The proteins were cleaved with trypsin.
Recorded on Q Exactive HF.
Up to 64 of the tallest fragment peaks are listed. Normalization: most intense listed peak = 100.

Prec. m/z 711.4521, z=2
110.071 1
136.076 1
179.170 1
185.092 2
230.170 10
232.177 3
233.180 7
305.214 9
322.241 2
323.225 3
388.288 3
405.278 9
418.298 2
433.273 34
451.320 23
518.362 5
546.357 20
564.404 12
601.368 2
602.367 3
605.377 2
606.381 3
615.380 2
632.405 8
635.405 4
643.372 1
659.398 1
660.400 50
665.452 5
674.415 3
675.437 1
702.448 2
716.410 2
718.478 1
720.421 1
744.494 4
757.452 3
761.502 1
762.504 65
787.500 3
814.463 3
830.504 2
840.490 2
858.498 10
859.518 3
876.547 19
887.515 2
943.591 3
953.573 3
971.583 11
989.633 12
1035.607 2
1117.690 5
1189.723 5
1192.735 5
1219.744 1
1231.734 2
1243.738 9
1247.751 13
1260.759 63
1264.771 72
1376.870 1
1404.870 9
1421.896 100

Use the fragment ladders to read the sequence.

At charge 2+, a precursor m/z of 711.4521 gives a neutral mass of 1420.890 Da.

y series, C-terminal residue first, counted from water plus a proton (19.018):
y1 451.320: +432.302 = K(+304.21)
y2 564.404: +113.084 = L/I
y3 665.452: +101.048 = T
y4 762.504: +97.052 = P
y5 876.547: +114.043 = N
y6 989.633: +113.086 = L/I
What is left from the last y ion to MH+: 432.26 = Q with the terminal +304.21

Stepping through the b ions from the N-terminus, beginning from a proton (1.007):
b1 433.273: +432.266 = Q with the terminal +304.21
b2 546.357: +113.084 = L/I
b3 660.400: +114.043 = N
b4 757.452: +97.052 = P
b5 858.498: +101.046 = T
b6 971.583: +113.085 = L/I
Last b ion to MH+ minus water: 432.30 = K(+304.21)

Matched to (tmtpro)-QLNPTLK(tmtpro), 1420.890 Da calc. Caveat: nothing in these steps tells L from I.

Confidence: 99%
Identified fragments:
451.320 y1
564.404 y2
665.452 y3
762.504 y4
876.547 y5
989.633 y6
433.273 b1
546.357 b2
660.400 b3
757.452 b4
858.498 b5
971.583 b6
744.494 y4-H2O
859.518 y5-NH3
643.372 b3-NH3
840.490 b5-H2O
953.573 b6-H2O
405.278 a1
518.362 a2
632.405 a3
830.504 a5
943.591 a6
702.448 p-H2O 2+
1421.896 p
305.214 intact tag